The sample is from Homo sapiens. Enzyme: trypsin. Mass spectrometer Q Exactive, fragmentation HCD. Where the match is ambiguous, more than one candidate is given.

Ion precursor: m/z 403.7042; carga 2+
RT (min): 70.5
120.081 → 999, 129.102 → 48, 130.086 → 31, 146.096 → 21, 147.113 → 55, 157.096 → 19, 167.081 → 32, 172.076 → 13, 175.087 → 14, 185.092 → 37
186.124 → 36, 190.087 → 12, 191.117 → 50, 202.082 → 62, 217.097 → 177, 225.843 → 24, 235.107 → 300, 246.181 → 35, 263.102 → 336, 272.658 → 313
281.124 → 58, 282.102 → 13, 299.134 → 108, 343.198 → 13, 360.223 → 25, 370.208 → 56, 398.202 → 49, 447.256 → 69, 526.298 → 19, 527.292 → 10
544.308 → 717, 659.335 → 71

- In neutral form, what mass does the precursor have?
  805.394 Da. Working: subtract the proton mass 1.00728 from the m/z, then multiply by 2.

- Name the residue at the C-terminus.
  Residue: lysine (K).

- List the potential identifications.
  FDPSNVK 99%

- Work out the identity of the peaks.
  120.08 -> imm. F, 544.31 -> y(5), 263.10 -> b(2), 272.66 -> y(5)²⁺, 235.11 -> a(2), 299.13 -> int(PSN), 659.34 -> y(6), 447.26 -> y(4), 202.08 -> int(SN), 281.12 -> int(PSN-H2O), 147.11 -> y(1), 398.20 -> int(PSNV), 129.10 -> y(1)-H2O, 185.09 -> int(PS), 246.18 -> y(2), 167.08 -> int(PS-H2O), 130.09 -> y(1)-NH3, 360.22 -> y(3), 526.30 -> y(5)-H2O, 157.10 -> int(PS-CO), 343.20 -> y(3)-NH3

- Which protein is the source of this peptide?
  Actin-like protein 6A (ACTL6A, O96019), residues 309 to 315 (shared; other genes: 1).